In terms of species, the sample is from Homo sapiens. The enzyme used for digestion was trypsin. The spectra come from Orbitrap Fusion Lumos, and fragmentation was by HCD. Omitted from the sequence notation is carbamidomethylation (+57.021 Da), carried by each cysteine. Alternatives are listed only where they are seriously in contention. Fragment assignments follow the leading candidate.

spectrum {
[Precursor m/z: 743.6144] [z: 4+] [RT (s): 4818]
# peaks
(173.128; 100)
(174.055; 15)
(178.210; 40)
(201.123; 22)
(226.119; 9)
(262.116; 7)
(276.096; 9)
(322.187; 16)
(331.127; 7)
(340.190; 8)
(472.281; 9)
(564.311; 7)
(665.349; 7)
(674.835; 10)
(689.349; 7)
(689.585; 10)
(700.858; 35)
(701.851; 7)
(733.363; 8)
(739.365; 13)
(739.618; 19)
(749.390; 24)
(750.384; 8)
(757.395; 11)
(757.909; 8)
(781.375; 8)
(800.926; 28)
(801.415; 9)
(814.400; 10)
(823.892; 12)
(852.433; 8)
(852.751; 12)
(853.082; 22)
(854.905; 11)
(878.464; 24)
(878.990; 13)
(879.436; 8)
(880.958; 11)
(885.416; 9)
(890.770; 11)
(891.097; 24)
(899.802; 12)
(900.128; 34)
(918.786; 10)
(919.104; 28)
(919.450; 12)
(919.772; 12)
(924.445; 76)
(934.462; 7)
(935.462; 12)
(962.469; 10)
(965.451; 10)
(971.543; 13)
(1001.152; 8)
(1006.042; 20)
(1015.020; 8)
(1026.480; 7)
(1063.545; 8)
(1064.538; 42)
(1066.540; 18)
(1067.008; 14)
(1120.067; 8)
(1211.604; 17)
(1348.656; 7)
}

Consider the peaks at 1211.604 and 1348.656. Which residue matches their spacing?
Gap 137.052: histidine (H), residue mass 137.059.

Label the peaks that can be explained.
{"a2": 173.128, "b2": 201.123, "y3^2": 226.119, "y2": 322.187, "int TND": 331.127, "y4": 564.311, "y11^2": 674.835, "p-NH3^4": 739.365, "p-NH3^4 M+1": 739.618, "y6": 749.390, "y19^3": 814.400, "y20^3": 852.751, "y20^3 M+1": 853.082, "y14^2": 880.958, "y21^3": 890.770, "y21^3 M+1": 891.097, "y22^3": 924.445, "y16^2": 1006.042, "y17^2": 1063.545, "y9": 1064.538, "y10": 1211.604, "y11": 1348.656}

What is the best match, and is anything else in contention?
  SLTNDWEDHLAVK[+114.0429]HFSVEGQLEFR (confidence 99%)

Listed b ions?
b2.